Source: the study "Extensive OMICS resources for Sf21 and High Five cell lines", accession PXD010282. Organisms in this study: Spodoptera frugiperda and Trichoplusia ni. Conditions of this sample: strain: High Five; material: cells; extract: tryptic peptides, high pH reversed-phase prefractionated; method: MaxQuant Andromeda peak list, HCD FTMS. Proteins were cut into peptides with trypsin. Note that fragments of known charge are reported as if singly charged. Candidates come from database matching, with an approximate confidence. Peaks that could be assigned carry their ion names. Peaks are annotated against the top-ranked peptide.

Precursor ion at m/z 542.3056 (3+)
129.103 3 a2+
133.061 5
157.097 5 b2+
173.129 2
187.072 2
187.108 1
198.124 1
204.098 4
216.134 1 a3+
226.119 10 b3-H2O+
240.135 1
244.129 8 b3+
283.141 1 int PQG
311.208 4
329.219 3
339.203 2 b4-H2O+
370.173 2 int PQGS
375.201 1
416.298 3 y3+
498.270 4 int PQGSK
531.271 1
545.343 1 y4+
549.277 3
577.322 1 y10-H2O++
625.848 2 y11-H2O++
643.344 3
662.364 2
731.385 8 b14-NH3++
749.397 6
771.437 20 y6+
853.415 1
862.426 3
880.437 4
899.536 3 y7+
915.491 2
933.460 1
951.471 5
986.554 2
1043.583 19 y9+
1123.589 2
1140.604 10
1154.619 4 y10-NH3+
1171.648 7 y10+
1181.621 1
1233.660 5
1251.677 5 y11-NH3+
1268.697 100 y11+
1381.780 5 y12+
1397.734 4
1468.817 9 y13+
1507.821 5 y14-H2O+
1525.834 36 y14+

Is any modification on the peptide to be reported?
No reportable modification.

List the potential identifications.
VGSLPQGSKPEELRK, 0.99

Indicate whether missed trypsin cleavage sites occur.
Count: 1. Location: after R14.

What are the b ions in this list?
b2 and b3.